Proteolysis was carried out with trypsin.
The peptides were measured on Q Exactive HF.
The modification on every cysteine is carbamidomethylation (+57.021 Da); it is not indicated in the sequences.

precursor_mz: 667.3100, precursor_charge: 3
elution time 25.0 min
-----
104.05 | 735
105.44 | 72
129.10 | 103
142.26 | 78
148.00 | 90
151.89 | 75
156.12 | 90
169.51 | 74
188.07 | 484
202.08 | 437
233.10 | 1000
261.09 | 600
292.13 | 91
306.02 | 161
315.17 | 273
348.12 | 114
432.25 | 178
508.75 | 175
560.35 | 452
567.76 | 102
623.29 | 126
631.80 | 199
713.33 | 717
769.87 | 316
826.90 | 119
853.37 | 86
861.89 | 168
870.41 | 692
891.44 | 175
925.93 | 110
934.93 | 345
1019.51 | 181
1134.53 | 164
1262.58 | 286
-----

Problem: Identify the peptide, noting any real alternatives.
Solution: {"MESNLYQDQSEDKREK": "90%"}

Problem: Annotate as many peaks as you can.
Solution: y3+ = 432.25 | y4+ = 560.35 | y7+ = 891.44 | y8+ = 1019.51 | y9+ = 1134.53 | y9++ = 567.76 | y10+ = 1262.58 | y10++ = 631.80 | y11++ = 713.33 | y12++ = 769.87 | y13++ = 826.90 | y14++ = 870.41 | y15++ = 934.93 | b2+ = 261.09 | b3+ = 348.12 | y1-H2O+ = 129.10 | y10-NH3++ = 623.29 | y14-NH3++ = 861.89 | y15-H2O++ = 925.93 | a2+ = 233.10 | SN internal = 202.08 | YQ internal = 292.13 | SNL internal = 315.17 | imm M = 104.05

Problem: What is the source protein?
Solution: Small integral membrane protein 24 (SMIM24, O75264), residues 71 to 86.

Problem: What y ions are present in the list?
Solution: y3, y4, y7, y8, y9, y10, y11, y12, y13, y14 and y15.

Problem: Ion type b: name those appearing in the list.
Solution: b2 and b3.